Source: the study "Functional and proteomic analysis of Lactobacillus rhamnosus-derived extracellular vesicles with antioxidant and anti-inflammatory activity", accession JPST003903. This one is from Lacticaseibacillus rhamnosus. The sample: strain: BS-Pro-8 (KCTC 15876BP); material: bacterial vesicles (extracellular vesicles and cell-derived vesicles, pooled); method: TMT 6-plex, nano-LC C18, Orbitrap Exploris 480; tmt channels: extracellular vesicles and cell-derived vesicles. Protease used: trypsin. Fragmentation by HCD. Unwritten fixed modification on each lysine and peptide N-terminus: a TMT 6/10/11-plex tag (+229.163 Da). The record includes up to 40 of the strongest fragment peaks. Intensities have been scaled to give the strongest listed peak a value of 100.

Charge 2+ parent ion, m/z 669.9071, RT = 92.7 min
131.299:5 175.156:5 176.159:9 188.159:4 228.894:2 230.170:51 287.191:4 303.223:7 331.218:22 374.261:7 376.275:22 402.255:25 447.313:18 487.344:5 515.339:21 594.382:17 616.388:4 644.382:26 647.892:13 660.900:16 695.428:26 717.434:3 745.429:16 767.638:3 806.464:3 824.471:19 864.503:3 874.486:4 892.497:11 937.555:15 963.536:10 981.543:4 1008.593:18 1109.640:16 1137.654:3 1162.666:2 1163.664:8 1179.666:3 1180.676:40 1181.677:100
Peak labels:
y1 376.275
y2 447.313
y3 594.382
y4 695.428
y5 824.471
y6 937.555
y7 1008.593
b1 331.218
b2 402.255
b3 515.339
b4 644.382
b5 745.429
b6 892.497
b7 963.536
y5-18 806.464
b6-18 874.486
a1 303.223
a2 374.261
a3 487.344
a4 616.388
a5 717.434
a6 864.503
precursor-18^2 660.900
cleaved tag 230.170
Putative peptide: TALETFAK
Probability: 99%
Calculated monoisotopic mass: 1337.7960 Da
Precursor mass error: +2.7 ppm
Intensity explained: 62%
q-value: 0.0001